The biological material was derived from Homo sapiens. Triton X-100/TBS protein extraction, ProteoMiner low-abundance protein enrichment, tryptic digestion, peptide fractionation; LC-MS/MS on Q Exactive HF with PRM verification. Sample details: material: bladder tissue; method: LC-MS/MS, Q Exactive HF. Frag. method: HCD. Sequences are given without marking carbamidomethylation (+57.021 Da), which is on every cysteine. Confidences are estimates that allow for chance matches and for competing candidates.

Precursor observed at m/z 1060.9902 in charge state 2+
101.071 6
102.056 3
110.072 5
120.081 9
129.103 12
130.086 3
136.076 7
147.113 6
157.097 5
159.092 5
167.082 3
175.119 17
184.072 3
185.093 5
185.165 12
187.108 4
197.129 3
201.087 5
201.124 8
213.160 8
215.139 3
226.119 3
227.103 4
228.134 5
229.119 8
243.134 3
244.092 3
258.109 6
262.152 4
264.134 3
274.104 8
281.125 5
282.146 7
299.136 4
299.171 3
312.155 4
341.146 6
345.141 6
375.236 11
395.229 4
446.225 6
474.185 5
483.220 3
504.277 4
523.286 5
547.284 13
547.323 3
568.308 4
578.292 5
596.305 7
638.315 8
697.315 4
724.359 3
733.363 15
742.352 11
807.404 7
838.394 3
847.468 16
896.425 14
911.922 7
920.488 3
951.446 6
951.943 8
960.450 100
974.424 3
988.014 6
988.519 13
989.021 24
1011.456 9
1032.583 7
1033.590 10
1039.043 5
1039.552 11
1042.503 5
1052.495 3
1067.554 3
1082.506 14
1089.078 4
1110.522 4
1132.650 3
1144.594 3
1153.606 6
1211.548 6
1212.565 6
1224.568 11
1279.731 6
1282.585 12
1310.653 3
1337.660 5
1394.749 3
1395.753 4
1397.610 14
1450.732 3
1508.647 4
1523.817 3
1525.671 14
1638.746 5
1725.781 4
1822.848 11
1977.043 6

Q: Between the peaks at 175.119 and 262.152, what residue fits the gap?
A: The distance between the peaks is 87.033, which fits the residue mass of serine (S), 87.032.

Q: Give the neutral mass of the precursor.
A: 2119.966 Da. Working: subtract the proton mass 1.00728 from the m/z, then multiply by 2.

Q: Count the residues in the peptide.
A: The peptide has 19 residues.

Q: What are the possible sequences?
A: GGSPPSLQDAEWYWGDISR [firm, 99%]

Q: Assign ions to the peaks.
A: [(101.071, "Q immonium"), (102.056, "E immonium"), (136.076, "Y immonium"), (157.097, "internal SP-CO"), (159.092, "W immonium"), (167.082, "internal SP-H2O"), (175.119, "y1"), (184.072, "b3-H2O"), (185.093, "internal SP"), (201.087, "internal AE"), (201.124, "internal SL"), (229.119, "internal DI"), (244.092, "internal QD"), (262.152, "y2"), (264.134, "internal SPP-H2O"), (281.125, "b4-H2O"), (282.146, "internal SPP"), (299.136, "b4"), (375.236, "y3"), (395.229, "internal PPSL"), (483.220, "b6"), (523.286, "internal PPSLQ"), (547.284, "y5"), (568.308, "a7"), (578.292, "b7-H2O"), (596.305, "b7"), (638.315, "internal PPSLQD"), (724.359, "b8"), (733.363, "y6"), (896.425, "y7"), (911.922, "y15^2"), (951.446, "y16-H2O^2"), (951.943, "y16-NH3^2"), (960.450, "y16^2"), (1082.506, "y8"), (1211.548, "y9"), (1282.585, "y10"), (1397.610, "y11"), (1508.647, "y12-NH3"), (1525.671, "y12"), (1638.746, "y13"), (1725.781, "y14"), (1822.848, "y15")]